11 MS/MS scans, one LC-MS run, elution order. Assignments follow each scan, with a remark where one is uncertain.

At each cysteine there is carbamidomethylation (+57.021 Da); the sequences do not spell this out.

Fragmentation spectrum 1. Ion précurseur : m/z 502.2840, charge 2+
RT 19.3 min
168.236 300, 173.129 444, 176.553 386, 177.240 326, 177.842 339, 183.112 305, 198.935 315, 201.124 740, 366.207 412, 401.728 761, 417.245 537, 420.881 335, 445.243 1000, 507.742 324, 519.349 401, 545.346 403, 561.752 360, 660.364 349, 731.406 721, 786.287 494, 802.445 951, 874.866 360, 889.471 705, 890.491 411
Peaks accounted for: none
Proposed sequence: unknown

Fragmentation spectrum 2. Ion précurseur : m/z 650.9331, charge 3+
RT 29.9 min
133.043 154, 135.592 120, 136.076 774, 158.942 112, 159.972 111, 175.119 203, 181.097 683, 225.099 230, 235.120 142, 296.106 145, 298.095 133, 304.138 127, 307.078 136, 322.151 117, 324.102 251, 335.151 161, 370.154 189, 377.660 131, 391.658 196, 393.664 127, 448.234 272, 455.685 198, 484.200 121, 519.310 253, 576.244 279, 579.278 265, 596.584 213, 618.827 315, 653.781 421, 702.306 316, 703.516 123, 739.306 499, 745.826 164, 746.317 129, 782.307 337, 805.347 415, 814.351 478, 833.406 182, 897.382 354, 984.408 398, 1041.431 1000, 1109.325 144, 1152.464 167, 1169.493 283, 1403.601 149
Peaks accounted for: 175.12 (y1+ +R), 335.15 (y2+ +C), 448.23 (y3+ +L), 579.28 (y4+ +M), 739.31 (y5+ +C), 370.15 (y5++), 897.38 (y7+ +SA), 984.41 (y8+ +S), 1041.43 (y9+ +G), 1169.49 (y10+ +Q), 653.78 (y11++ +H), 1403.60 (y12+ +P), 702.31 (y12++), 745.83 (y13++ +S), 814.35 (y14++ +H), 596.58 (y15+++ +C), 324.10 (b2+ +YC), 782.31 (b6+), 391.66 (b6++), 455.69 (b7++ +Q), 484.20 (b8++ +G), 1152.46 (y10-NH3+), 576.24 (y10-H2O++), 805.35 (y14-H2O++), 296.11 (a2+), 225.10 (int(HS)), 235.12 (int(PH)), 298.10 (int(CH)), 322.15 (int(HSP)), 133.04 (C(cam) immonium), 136.08 (Y immonium)
Proposed sequence: YCHSPHQGSSACMLCR 0.99
Protein match: Dickkopf-related protein 2 (Dkk2, Q9QYZ8)

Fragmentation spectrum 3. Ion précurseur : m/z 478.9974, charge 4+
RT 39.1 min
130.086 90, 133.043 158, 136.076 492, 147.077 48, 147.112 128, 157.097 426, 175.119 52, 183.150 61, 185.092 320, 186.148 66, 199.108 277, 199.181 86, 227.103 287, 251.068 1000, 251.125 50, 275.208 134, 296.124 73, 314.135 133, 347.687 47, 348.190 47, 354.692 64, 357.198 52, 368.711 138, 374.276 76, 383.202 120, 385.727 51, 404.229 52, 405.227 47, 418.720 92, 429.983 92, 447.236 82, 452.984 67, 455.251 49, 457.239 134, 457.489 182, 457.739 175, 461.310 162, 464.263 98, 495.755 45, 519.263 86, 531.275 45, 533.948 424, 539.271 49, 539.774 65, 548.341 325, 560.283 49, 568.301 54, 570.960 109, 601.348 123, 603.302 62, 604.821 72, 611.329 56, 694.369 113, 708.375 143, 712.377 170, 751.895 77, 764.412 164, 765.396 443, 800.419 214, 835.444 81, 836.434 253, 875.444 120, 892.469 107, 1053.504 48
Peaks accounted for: 147.11 (y1+ +K), 275.21 (y2+ +K), 374.28 (y3+ +V), 461.31 (y4+ +S), 548.34 (y5+ +S), 708.38 (y6+ +C), 354.69 (y6++), 765.40 (y7+ +G), 383.20 (y7++), 836.43 (y8+ +A), 418.72 (y8++), 751.90 (y13++), 800.42 (y14++ +P), 533.95 (y14+++), 457.24 (y16++++ +PE), 185.09 (b2+ +SP), 314.14 (b3+ +E), 457.74 (b8++), 539.27 (b9++ +Y), 603.30 (b11++ +AG), 130.09 (y1-NH3+), 296.12 (b3-H2O+), 157.10 (a2+), 199.11 (int(PE-CO)), 227.10 (int(PE)), 405.23 (int(RFT)), 601.35 (int(PVRFT)), 764.41 (int(PVRFTY)), 133.04 (C(cam) immonium), 136.08 (Y immonium), 457.49 (y16++++ isotope), 539.77 (b9++ isotope)
Proposed sequence: SPEPVRFTYAGCSSVKK 0.99
Protein match: CCN family member 1 (Ccn1, P18406)

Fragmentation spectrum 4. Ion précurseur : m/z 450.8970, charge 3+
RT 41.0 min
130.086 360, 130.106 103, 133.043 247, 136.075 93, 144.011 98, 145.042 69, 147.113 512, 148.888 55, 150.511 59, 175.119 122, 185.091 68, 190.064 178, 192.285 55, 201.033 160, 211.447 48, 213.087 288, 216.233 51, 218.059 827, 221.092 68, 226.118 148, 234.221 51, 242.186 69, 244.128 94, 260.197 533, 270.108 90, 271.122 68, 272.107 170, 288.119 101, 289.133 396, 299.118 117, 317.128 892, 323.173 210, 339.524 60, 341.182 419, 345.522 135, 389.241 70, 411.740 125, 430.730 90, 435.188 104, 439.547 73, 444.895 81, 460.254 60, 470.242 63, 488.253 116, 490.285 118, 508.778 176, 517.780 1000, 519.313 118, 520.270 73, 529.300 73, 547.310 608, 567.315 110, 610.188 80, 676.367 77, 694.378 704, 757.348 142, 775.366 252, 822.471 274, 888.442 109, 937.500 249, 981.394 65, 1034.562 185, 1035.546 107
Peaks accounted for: 147.11 (y1+ +K), 260.20 (y2+ +I), 389.24 (y3+ +E), 490.29 (y4+ +T), 547.31 (y5+ +G), 694.38 (y6+ +F), 822.47 (y7+ +K), 411.74 (y7++), 937.50 (y8+ +D), 1034.56 (y9+ +P), 517.78 (y9++), 345.52 (y9+++), 567.32 (y10++ +V), 218.06 (b2+ +CG), 317.13 (b3+ +V), 130.09 (y1-NH3+), 242.19 (y2-H2O+), 529.30 (y5-H2O+), 676.37 (y6-H2O+), 508.78 (y9-H2O++), 299.12 (b3-H2O+), 133.04 (a1+), 190.06 (a2+), 289.13 (a3+), 444.90 (prec-H2O+++), 185.09 (int(PD-CO)), 213.09 (int(PD)), 244.13 (int(DK)), 270.11 (int(GTE-H2O)), 288.12 (int(GTE)), 341.18 (int(PDK)), 435.19 (int(FGTE)), 488.25 (int(PDKF))
Proposed sequence: CGVPDKFGTEIK 0.99
Protein match: Matrix metalloproteinase-14 (Mmp14, P53690)

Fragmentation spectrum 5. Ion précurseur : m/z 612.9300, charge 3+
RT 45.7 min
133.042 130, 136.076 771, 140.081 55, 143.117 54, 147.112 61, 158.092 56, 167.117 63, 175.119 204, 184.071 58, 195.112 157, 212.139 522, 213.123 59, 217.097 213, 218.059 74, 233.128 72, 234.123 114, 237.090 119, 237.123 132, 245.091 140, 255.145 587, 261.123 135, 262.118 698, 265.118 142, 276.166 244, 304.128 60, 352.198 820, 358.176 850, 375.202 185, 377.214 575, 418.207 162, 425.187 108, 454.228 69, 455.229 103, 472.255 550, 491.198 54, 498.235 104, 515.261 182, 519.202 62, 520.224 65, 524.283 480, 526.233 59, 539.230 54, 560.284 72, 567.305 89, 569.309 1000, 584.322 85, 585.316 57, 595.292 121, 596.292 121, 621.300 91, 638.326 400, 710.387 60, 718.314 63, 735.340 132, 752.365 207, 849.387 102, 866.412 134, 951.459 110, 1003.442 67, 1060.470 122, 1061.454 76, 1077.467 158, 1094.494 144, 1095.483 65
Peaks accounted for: 175.12 (y1+ +R), 276.17 (y2+ +T), 377.21 (y3+ +T), 524.28 (y4+ +F), 638.33 (y5+ +N), 752.37 (y6+ +N), 866.41 (y7+ +N), 1094.49 (y10+ +GGN), 262.12 (b2+ +FN), 425.19 (b3+ +Y), 526.23 (b4+ +T), 158.09 (y1-NH3+), 621.30 (y5-NH3+), 735.34 (y6-NH3+), 849.39 (y7-NH3+), 1077.47 (y10-NH3+), 245.09 (b2-NH3+), 234.12 (a2+), 498.24 (a4+), 133.04 (C(cam) immonium), 136.08 (Y immonium)
Proposed sequence: FNYTGCGGNNNNFTTR 0.99
Protein match: Tissue factor pathway inhibitor (Tfpi, O54819)

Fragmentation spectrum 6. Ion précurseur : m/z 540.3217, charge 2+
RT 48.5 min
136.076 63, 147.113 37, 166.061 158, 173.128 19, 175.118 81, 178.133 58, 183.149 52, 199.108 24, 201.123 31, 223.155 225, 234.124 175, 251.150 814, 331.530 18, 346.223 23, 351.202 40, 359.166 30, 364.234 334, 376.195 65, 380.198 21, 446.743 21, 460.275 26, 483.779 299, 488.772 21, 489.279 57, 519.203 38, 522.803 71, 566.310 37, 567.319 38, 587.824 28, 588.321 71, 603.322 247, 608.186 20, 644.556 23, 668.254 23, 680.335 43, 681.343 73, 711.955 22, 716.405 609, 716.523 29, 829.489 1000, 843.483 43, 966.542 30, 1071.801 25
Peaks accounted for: 175.12 (y1+ +R), 716.41 (y6+), 829.49 (y7+ +L), 966.54 (y8+ +H), 483.78 (y8++), 251.15 (b2+ +LH), 364.23 (b3+ +L), 346.22 (b3-H2O+), 223.16 (a2+)
Proposed sequence: LHLNSNLLR 0.75

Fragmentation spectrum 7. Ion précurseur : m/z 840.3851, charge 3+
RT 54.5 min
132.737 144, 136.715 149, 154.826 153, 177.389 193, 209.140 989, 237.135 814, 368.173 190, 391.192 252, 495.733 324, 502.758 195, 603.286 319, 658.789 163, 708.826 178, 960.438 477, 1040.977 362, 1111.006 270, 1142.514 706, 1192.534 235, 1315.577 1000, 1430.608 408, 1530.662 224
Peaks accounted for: 960.44 (y8+), 1315.58 (y11+ +PEE), 1430.61 (y12+ +D), 1040.98 (y18++), 237.14 (b2+ +HV), 368.17 (b3+ +M), 495.73 (b9++), 209.14 (a2+)
Proposed sequence: HVMAPVM[Oxidation]AHVDPEEPWSPCSAR 0.90

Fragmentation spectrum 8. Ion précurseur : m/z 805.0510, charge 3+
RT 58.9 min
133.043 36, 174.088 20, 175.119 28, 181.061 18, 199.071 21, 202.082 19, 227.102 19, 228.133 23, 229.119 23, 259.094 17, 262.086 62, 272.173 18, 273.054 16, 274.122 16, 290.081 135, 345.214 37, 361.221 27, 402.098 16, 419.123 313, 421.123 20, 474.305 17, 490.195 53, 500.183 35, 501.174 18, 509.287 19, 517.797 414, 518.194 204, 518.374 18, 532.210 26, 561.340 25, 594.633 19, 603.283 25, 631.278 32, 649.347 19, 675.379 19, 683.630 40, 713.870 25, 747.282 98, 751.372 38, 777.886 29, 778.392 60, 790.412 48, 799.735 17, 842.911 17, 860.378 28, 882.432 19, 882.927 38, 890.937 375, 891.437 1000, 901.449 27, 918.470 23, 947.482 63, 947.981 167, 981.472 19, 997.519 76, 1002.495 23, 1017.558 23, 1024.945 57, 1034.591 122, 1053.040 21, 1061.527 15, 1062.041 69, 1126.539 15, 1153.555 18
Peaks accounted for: none
Proposed sequence: unassigned

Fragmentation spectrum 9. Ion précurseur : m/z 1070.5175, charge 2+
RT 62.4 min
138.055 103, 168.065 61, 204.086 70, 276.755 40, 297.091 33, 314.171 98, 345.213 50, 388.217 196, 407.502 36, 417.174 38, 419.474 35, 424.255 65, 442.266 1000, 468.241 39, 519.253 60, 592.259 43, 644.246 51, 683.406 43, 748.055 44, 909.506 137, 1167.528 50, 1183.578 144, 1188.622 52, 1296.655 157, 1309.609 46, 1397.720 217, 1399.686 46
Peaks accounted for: 345.21 (y3+ +PTK), 442.27 (y4+ +P), 683.41 (y6+ +LQ), 909.51 (y8+ +PE), 1183.58 (y10+ +NC), 1296.66 (y11+ +L), 1397.72 (y12+ +T), 644.25 (b5+), 424.26 (y4-H2O+)
Proposed sequence: FTTM[Oxidation]M[Oxidation]VTLNCPELQPPTK 0.90
Protein match: Gremlin-1 (Grem1, O70326)

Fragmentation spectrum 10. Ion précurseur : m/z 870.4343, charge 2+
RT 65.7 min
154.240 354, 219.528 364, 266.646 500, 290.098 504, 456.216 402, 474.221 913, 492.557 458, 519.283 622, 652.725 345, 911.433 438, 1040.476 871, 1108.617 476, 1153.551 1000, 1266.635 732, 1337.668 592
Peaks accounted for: 1040.48 (y9+), 1153.55 (y10+ +L), 1266.64 (y11+ +L), 1337.67 (y12+ +A)
Proposed sequence: NCKALLM[Oxidation]SDKDFGPK 0.80

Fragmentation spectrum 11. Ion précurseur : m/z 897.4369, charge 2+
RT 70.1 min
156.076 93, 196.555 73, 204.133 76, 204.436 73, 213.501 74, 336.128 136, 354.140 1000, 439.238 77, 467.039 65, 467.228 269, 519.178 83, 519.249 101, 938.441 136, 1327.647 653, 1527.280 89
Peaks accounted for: 204.13 (y2+ +GK), 1327.65 (y10+), 354.14 (b3+ +TDH), 467.23 (b4+ +I), 336.13 (b3-H2O+), 519.25 (b9-H2O++)
Proposed sequence: TDHIPISQYYWWGK 0.60

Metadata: Sample from Mus musculus. Digestion enzyme: trypsin. How were the spectra acquired? On Q Exactive, using HCD.